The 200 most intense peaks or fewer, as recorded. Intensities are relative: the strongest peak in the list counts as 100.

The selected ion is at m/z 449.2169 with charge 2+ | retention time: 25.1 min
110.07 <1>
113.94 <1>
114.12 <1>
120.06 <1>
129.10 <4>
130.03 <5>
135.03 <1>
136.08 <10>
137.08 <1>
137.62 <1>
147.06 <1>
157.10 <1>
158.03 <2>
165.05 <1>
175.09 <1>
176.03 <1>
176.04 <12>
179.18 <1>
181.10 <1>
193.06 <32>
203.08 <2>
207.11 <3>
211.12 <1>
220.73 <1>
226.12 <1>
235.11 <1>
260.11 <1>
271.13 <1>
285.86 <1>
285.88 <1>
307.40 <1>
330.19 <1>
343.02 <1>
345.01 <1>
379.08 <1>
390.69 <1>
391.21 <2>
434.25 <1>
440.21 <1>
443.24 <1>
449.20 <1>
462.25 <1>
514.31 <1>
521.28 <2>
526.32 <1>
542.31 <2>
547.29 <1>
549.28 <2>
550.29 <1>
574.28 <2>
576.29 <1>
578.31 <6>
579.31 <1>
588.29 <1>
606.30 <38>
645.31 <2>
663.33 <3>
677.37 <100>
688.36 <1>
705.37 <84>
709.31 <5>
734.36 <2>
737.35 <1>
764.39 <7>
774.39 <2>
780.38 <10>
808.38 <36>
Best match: YARASGVCA (prob. 99%)
PTMs: none; Monoisotopic mass: 896.4174 Da; Error: +2.0 ppm; Cleavages seen: 8 of 8; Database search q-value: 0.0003; Protein match: Lysosomal alpha-mannosidase (MAN2B1, O00754); Taxon: Homo sapiens; Measured neutral mass: 896.419 Da; Residues whose order the peaks leave open: none
Annotation: 193.06 [y2] | 663.33 [y7] | 734.36 [y8] | 235.11 [b2] | 391.21 [b3] | 462.25 [b4] | 549.28 [b5] | 606.30 [b6] | 705.37 [b7] | 808.38 [b8] | 645.31 [y7-H2O] | 588.29 [b6-H2O] | 207.11 [a2] | 434.25 [a4] | 521.28 [a5] | 578.31 [a6] | 677.37 [a7] | 780.38 [a8] | 440.21 [precursor-H2O^2+] | 129.10 [int GV-CO] | 157.10 [int GV] | 175.09 [int VC-CO] | 203.08 [int VC] | 260.11 [int GVC] | 136.08 [imm. Y] | 137.08 [imm. Y isotope] | 550.29 [b5 isotope] | 579.31 [a6 isotope]

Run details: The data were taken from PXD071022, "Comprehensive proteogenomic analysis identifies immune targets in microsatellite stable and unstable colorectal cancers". The sample was prepared from Homo sapiens. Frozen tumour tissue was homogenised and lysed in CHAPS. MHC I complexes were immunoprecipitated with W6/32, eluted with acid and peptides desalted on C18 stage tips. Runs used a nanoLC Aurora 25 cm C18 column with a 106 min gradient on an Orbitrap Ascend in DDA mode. Recorded for this sample: material: primary tumor tissue (colon); clinical group: colorectal adenocarcinoma; extract: HLA class I peptides (W6/32 immunoprecipitation). Protease: none. Measurements were performed with Orbitrap Ascend as the instrument.